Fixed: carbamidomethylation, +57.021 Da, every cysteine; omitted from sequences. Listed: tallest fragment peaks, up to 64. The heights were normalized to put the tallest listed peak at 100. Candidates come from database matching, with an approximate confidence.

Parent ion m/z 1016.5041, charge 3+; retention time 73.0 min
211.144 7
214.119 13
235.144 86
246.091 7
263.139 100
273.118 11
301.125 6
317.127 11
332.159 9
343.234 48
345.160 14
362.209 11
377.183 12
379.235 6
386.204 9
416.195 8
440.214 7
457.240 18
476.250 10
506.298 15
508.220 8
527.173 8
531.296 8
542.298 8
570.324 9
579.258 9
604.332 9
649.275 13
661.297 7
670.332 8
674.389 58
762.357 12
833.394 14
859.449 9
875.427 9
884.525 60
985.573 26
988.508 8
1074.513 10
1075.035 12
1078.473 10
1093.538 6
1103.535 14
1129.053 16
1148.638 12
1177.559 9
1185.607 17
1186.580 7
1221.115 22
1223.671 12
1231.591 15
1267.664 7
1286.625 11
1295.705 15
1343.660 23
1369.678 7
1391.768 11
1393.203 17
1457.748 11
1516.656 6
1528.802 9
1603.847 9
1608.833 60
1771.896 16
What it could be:
  VYVNMALANYHYPTDFYTPLPAYPVK (prob. 99%)
Modifications: none
Monoisotopic mass: 3046.4939 Da
Precursor error: -1.1 ppm
Bonds covered: 15 of 25
Protein: Lysosomal Pro-X carboxypeptidase (PSYICH_LOCUS4992, A0A9P0CNG3)
Organism: Psylliodes chrysocephalus
Neutral mass: 3046.490 Da
Peak labels: [(343.234, "y3"), (506.298, "y4"), (674.389, "y6"), (884.525, "y8"), (985.573, "y9"), (1148.638, "y10"), (1295.705, "y11"), (1608.833, "y14"), (1771.896, "y15"), (1093.538, "y18^2"), (1129.053, "y19^2"), (1221.115, "y21^2"), (1286.625, "y22^2"), (1343.660, "y23^2"), (1393.203, "y24^2"), (263.139, "b2"), (362.209, "b3"), (476.250, "b4"), (661.297, "b6-NH3"), (235.144, "a2"), (211.144, "int(PL)"), (214.119, "int(VN)"), (246.091, "int(NM)"), (317.127, "int(NMA)"), (332.159, "int(PAY)"), (345.160, "int(VNM)"), (377.183, "int(YVN)"), (379.235, "int(PLPA)"), (416.195, "int(VNMA)"), (508.220, "int(YVNM)"), (542.298, "int(PLPAY)")]

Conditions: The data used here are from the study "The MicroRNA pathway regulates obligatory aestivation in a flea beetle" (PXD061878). Species of origin: Psylliodes chrysocephalus. Recorded for this sample: material: whole body, adult females (pool of 4). The protease used was trypsin. The fragmentation method was HCD, and the measurements were made on Q Exactive.